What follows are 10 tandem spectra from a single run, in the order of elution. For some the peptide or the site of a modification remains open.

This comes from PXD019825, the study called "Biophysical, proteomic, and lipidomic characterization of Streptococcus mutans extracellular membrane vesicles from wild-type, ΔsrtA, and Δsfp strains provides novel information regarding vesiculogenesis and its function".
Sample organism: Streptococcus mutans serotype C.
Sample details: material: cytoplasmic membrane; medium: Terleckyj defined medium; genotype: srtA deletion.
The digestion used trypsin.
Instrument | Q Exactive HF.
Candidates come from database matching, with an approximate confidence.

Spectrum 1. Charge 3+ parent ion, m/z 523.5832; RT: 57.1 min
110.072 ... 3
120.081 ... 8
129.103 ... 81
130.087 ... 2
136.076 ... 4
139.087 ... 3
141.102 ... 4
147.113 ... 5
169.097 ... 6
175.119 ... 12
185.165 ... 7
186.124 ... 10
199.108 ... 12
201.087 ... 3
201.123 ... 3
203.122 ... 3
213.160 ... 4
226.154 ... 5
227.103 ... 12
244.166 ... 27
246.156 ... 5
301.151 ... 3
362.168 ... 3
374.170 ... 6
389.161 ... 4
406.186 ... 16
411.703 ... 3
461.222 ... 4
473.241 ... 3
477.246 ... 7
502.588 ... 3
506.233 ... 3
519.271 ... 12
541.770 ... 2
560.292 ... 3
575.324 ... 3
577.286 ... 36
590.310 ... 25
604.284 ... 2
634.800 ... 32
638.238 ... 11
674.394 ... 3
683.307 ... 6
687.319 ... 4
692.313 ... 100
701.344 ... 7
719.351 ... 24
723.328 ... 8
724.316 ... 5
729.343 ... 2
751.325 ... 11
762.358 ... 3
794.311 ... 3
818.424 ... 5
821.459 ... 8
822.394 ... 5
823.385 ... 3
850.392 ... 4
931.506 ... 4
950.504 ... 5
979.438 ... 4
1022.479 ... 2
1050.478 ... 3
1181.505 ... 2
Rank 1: GKDDAELVEALC[Carbamidomethyl]AR with a sodium ion in place of a proton (+21.982 Da); the site is not settled [90%]
Peaks accounted for:
y1+ 175.119
y2+ 246.156
y3+ 406.186
y4+ 519.271
y5+ 590.310
y6+ 719.351
y7+ 818.424
y8+ 931.506
y9++ 541.770
y10++ 577.286
y11++ 634.800
y12++ 692.313
b2+ 186.124
b3+ 301.151
b6+ 638.238
b7+ 751.325
b8+ 850.392
b9+ 979.438
b10+ 1050.478
y3-NH3+ 389.161
y6-H2O+ 701.344
y12-H2O++ 683.307
b2-NH3+ 169.097
a7+ 723.328
a8+ 822.394
a10+ 1022.479
int. LV-CO 185.165
int. EA 201.087
int. LV 213.160

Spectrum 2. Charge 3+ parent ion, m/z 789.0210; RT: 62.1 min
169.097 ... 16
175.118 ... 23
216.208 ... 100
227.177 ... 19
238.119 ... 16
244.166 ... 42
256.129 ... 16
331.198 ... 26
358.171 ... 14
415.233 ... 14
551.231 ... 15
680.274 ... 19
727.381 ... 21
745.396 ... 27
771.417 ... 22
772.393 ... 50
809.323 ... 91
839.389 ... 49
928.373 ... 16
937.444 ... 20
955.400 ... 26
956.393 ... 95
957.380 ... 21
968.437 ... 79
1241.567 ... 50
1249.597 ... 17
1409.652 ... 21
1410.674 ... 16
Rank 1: HQGNNQ[Deamidated]EFPASSVEYMDVSPK [65%] or HQGN[Deamidated]NQEFPASSVEYMDVSPK [10%] or HQGNN[Deamidated]QEFPASSVEYMDVSPK [10%] or HQ[Deamidated]GNNQEFPASSVEYMDVSPK [5%]
Peaks accounted for for the first candidate:
y2+ 244.166
y3+ 331.198
y7+ 839.389
y8+ 968.437
y11+ 1241.567
y13+ 1409.652
b5+ 551.231
b6+ 680.274
b7+ 809.323
b8+ 956.393
int. PA 169.097
int. PAS-H2O 238.119
int. PAS 256.129

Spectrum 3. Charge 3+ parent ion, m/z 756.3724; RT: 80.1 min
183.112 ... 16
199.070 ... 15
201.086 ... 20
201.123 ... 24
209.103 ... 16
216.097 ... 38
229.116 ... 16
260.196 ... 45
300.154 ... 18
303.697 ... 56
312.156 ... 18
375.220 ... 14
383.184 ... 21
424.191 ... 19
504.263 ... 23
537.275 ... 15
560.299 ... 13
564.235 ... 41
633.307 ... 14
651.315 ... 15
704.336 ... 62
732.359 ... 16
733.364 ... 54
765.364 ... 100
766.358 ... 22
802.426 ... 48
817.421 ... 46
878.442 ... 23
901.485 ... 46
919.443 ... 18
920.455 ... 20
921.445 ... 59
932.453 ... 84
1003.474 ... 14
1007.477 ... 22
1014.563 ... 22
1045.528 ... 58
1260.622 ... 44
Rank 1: AHSQINNIESQLN[Deamidated]LAEEDIK [99%]
Peaks accounted for:
y2+ 260.196
y3+ 375.220
y4+ 504.263
y5+ 633.307
y6+ 704.336
y7+ 817.421
y8+ 932.453
y9+ 1045.528
y11+ 1260.622
b2+ 209.103
b4+ 424.191
b5+ 537.275
b6+ 651.315
b7+ 765.364
b7++ 383.184
b8+ 878.442
b9+ 1007.477
int. AE 201.086
int. LN[Deamidated]-CO 201.123
int. SQ 216.097
int. LN[Deamidated] 229.116
int. N[Deamidated]LA 300.154

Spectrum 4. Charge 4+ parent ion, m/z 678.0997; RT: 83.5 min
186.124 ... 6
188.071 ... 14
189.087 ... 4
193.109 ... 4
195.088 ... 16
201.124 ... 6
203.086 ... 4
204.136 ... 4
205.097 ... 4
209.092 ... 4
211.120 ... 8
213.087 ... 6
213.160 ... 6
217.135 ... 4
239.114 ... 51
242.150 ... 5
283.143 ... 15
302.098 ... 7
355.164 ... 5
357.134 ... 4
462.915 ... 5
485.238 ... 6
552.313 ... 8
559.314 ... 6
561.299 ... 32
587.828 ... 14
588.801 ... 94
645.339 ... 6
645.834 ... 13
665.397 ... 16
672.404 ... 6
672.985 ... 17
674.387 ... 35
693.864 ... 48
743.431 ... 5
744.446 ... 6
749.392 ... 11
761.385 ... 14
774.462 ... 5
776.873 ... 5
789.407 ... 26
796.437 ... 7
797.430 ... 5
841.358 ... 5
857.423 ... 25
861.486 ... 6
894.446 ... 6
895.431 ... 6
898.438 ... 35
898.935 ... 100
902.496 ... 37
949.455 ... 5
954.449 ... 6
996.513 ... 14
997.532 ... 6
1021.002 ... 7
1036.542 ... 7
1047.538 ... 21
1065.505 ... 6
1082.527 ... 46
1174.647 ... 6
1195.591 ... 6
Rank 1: STLLHLMNGDLQPN[Deamidated]SGKLDIGETVR [90%]
Peaks accounted for:
y5+ 561.299
y6+ 674.387
y7+ 789.407
y8+ 902.496
y11+ 1174.647
y11++ 587.828
y12++ 645.339
y13++ 693.864
y13+++ 462.915
b2+ 189.087
b5+ 552.313
b6+ 665.397
b7+ 796.437
b10+ 1082.527
b10-NH3+ 1065.505
int. PN[Deamidated]SGK 485.238

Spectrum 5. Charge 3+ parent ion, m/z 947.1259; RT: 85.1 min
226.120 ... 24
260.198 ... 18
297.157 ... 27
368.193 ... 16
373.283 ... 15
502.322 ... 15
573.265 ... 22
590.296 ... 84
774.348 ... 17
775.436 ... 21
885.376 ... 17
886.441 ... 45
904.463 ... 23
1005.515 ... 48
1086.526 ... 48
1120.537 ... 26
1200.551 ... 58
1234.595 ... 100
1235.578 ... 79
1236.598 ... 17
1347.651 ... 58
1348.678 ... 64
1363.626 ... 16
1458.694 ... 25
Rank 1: KAN[Deamidated]FQPQAAENYQLNDTESWEIIK selected as M+1 [60%] or KANFQ[Deamidated]PQAAENYQLNDTESWEIIK selected as M+1 [30%]
Peaks accounted for for the first candidate:
y2+ 260.198
y3+ 373.283
y4+ 502.322
y6+ 775.436
y7+ 904.463
y8+ 1005.515
y9+ 1120.537
y10+ 1234.595
b5+ 590.296
b8+ 886.441
b10+ 1086.526
b11+ 1200.551
b12+ 1363.626
y12-NH3+ 1458.694
b3-H2O+ 297.157
b5-NH3+ 573.265
int. QP 226.120
int. PQAA 368.193

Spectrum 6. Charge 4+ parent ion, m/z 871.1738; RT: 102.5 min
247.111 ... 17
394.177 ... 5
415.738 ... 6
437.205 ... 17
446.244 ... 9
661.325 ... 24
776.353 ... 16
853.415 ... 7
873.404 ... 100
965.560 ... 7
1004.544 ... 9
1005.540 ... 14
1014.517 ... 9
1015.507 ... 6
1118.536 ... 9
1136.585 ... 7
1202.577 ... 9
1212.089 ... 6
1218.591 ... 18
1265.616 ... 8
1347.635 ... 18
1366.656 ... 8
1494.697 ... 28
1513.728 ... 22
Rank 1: DGKTWTQSTEKDFRPLLMTWWPDQETQR selected as M+1 [60%]
Peaks accounted for:
y5+ 661.325
y6+ 776.353
y7+ 873.404
y7++ 437.205
b20-H2O++ 1202.577

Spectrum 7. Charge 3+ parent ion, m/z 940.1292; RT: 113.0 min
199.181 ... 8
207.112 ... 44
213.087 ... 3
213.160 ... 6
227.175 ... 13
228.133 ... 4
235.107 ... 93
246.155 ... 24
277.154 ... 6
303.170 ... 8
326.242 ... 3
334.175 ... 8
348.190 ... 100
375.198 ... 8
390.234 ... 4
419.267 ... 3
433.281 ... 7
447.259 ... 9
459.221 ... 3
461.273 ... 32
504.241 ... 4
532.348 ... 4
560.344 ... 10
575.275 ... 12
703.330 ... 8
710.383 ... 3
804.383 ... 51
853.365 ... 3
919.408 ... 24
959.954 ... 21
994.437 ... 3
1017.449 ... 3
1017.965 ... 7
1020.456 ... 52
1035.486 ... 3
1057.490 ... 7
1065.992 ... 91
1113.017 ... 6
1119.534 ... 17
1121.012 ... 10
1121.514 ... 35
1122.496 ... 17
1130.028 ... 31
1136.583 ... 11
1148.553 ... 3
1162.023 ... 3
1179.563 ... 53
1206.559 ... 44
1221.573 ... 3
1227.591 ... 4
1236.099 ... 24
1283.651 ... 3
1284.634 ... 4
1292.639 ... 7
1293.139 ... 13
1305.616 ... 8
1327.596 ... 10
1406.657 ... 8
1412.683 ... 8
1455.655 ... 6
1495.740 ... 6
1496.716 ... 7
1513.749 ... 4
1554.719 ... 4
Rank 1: AYLLVQPDLTFETVSVTDTQAEEAR and a sodium ion in place of a proton (+21.982 Da), position not fixed by the fragments [90%]
Peaks accounted for:
y2+ 246.155
y3+ 375.198
y4+ 504.241
y5+ 575.275
y6+ 703.330
y7+ 804.383
y8+ 919.408
y9+ 1020.456
y10+ 1119.534
y11+ 1206.559
y12+ 1305.616
y13+ 1406.657
y18++ 1017.449
y19++ 1065.992
y20++ 1130.028
y21++ 1179.563
y22++ 1236.099
y23++ 1292.639
b2+ 235.107
b3+ 348.190
b4+ 461.273
b5+ 560.344
b10+ 1136.583
b11+ 1283.651
b12+ 1412.683
b13+ 1513.749
y19-NH3++ 1057.490
y20-H2O++ 1121.012
y20-NH3++ 1121.514
y22-NH3++ 1227.591
b13-H2O+ 1495.740
b13-NH3+ 1496.716
a2+ 207.112
a4+ 433.281
a5+ 532.348
int. LL-CO 199.181
int. LV 213.160
int. LL 227.175
int. VQ 228.133
int. YL 277.154
int. LLV 326.242
int. YLL 390.234
y23++ iso1 1293.139

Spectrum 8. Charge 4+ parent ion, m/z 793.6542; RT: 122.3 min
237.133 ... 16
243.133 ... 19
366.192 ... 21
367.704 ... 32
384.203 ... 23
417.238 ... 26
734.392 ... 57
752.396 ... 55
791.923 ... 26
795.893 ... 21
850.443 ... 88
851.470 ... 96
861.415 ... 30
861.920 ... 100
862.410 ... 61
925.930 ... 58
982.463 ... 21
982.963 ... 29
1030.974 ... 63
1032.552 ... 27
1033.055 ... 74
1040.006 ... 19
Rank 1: HVFPGLTVLEN[Deamidated]LEMGAFLSNNREENLAR [25%] or HVFPGLTVLENLEMGAFLSNNREENLAR selected as M+1 [5%]
Peaks accounted for for the first candidate:
y6++ 366.192
y14++ 795.893
y15++ 861.415
y16++ 925.930
y17++ 982.463
y18++ 1040.006
b2+ 237.133
b3+ 384.203
b7+ 752.396
b8+ 851.470
y18-H2O++ 1030.974
b7-H2O+ 734.392
b7-H2O++ 367.704
b8-H2O++ 417.238
int. LE 243.133
y17++ iso1 982.963

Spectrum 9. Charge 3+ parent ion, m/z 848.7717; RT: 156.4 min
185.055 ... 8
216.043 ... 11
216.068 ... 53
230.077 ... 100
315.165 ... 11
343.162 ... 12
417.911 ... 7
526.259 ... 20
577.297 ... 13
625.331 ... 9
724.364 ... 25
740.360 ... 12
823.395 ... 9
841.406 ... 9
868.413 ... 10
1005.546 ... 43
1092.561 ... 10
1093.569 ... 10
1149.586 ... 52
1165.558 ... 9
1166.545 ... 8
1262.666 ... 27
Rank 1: NN[Deamidated]IPSNNLVDTVIGSPALFLEGMK [50%] or N[Deamidated]NIPSNNLVDTVIGSPALFLEGMK [40%]
Peaks accounted for for the first candidate:
y5+ 577.297
y6+ 724.364
y9+ 1005.546
y10+ 1092.561
y11+ 1149.586
y12+ 1262.666
b2+ 230.077
b3+ 343.162
b8+ 868.413
b11-H2O+ 1165.558
b11-NH3+ 1166.545
a3+ 315.165
int. PSNNL 526.259
y10+ iso1 1093.569

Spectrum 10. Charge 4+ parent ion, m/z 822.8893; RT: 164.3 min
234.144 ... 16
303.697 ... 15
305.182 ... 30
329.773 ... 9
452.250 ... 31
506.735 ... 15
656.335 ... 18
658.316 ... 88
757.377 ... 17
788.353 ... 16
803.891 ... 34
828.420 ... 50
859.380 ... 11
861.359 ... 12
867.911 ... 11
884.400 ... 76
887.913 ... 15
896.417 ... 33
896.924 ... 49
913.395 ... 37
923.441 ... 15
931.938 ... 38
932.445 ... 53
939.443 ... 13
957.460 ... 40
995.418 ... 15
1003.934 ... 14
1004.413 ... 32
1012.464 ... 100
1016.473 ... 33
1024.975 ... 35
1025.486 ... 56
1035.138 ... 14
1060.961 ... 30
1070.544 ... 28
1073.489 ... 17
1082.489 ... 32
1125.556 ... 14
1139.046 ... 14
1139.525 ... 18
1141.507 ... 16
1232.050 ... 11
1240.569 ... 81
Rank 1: VSAERDPEQIDWAADGVEIVLEATGFFASK + a calcium ion in place of two protons (+37.947 Da) (site open) [90%]
Peaks accounted for:
y2+ 234.144
y3+ 305.182
y4+ 452.250
y6+ 656.335
y7+ 757.377
y8+ 828.420
y9+ 957.460
y10+ 1070.544
y17++ 896.417
y18++ 931.938
y19++ 1024.975
y20++ 1082.489
y21++ 1139.046
b6+ 658.316
b8+ 884.400
b9+ 1012.464
b9++ 506.735
b10+ 1125.556
b11+ 1240.569
b15++ 861.359
b18++ 1003.934
y9-H2O+ 939.443
y17-NH3++ 887.913
y18-NH3++ 923.441
y19-NH3++ 1016.473
y20-H2O++ 1073.489
b18-NH3++ 995.418
y17++ iso1 896.924
y18++ iso1 932.445
y19++ iso1 1025.486